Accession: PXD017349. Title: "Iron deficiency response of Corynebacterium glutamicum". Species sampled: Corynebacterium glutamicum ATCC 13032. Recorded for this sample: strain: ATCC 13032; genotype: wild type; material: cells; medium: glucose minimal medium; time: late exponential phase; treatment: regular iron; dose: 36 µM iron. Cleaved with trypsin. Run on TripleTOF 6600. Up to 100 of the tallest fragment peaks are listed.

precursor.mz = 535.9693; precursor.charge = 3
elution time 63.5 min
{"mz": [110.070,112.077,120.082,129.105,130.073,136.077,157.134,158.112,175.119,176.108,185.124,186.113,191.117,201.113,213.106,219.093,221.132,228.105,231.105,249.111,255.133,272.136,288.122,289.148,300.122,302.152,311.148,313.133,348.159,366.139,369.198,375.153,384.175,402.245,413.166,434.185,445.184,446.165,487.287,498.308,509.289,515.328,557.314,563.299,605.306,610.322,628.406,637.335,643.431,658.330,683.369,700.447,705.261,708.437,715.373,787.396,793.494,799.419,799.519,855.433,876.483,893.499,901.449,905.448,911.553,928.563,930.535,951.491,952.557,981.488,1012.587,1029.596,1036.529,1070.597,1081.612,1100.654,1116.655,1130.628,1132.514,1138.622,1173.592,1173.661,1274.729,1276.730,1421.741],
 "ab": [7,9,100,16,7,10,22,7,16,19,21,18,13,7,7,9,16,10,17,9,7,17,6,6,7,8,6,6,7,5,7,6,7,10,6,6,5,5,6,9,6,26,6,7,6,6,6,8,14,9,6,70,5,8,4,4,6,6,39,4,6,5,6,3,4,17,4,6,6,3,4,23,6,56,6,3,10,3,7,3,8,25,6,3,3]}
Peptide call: IAFTGSTEVGKLINR
Probability: 99%
Mods: none | Chemical formula: C71H120N20O22 | Theoretical neutral mass: 1604.8886 Da | Precursor error: -1.6 ppm | Bond coverage: 11 of 14 | Species: Corynebacterium glutamicum | Neutral mass: 1604.886 Da | Residues whose order the peaks leave open: I1-F3, I13-N14
Peaks accounted for:
mz,ion
120.082,imm F
157.134,a2
175.119,y1
272.136,y2-NH3
375.153,internal GSTE
402.245,y3
498.308,y4-NH3
515.328,y4
643.431,y5
700.447,y6
799.519,y7
928.563,y8
1012.587,y9-NH3
1029.596,y9
1116.655,y10
1173.661,y11
1274.729,y12